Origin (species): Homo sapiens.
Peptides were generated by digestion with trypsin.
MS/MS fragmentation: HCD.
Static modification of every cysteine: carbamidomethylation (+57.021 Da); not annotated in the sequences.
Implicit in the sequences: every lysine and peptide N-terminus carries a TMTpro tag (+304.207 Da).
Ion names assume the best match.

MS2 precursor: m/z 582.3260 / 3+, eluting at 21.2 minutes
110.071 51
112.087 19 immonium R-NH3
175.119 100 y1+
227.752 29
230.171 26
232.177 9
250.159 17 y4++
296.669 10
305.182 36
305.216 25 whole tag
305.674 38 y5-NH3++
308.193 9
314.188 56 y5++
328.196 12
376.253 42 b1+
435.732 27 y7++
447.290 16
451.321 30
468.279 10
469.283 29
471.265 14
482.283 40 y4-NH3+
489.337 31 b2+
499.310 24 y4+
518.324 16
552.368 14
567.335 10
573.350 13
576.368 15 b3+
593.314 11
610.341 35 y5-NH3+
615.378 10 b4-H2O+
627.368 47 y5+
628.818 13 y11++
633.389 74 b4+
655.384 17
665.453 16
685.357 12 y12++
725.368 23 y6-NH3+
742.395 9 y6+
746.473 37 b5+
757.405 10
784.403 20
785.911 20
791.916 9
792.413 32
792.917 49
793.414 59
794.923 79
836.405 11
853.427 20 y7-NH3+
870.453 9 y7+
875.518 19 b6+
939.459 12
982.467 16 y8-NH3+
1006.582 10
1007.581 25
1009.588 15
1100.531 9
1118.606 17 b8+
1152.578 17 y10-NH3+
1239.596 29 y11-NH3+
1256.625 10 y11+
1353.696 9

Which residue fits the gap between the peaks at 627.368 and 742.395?
The difference is 115.027, which corresponds to aspartate (D), residue mass 115.027.

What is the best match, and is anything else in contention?
AISGLEQDQPARR [very strong]